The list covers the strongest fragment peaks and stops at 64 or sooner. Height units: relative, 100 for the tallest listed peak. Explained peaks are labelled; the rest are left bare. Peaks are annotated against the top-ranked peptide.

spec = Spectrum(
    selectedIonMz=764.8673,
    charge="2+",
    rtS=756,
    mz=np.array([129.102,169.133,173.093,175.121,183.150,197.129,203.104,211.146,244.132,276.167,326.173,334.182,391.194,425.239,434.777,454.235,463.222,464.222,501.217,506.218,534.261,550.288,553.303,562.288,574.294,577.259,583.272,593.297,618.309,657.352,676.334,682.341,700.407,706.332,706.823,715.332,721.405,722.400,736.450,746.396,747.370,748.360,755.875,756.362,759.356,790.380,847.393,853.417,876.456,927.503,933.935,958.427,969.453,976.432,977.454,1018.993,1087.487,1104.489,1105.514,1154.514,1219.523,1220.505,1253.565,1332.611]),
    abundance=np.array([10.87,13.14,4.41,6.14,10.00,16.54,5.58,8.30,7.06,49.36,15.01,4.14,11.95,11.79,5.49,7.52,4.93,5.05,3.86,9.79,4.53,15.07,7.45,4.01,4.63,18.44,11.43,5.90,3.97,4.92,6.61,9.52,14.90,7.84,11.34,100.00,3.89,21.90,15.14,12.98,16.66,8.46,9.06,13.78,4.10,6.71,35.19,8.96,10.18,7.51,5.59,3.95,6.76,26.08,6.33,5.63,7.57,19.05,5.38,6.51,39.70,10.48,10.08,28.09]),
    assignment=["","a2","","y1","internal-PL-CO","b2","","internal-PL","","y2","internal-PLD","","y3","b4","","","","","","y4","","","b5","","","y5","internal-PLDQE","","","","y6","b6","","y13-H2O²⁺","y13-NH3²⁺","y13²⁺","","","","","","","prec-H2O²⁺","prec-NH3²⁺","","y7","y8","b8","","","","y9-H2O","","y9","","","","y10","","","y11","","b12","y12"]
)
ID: VPLDQEGNVADDTR (99%)
Chemical formula: C62H101N19O26 | Calculated monoisotopic mass: 1527.7165 Da | Error: +2.3 ppm | Intensity explained: 66% | From protein: Phosphoglycerate kinase (pgk, A0A1M6C497) | Neutral mass: 1527.720 Da | Specificity: one end was not made by the enzyme | Order not shown by the fragments: none

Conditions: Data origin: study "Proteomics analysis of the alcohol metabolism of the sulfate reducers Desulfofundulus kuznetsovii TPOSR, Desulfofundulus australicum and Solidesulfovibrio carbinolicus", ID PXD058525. Conditions of this sample: organism: Desulfofundulus kuznetsovii; strain: TPOSR; material: cells; genotype: wild type; treatment: electron donor: lactate (control); dose: 20 mM; time: mid-exponential phase; setting: 55 °C. The sample was digested using trypsin. Measured on Orbitrap Exploris 480 (HCD).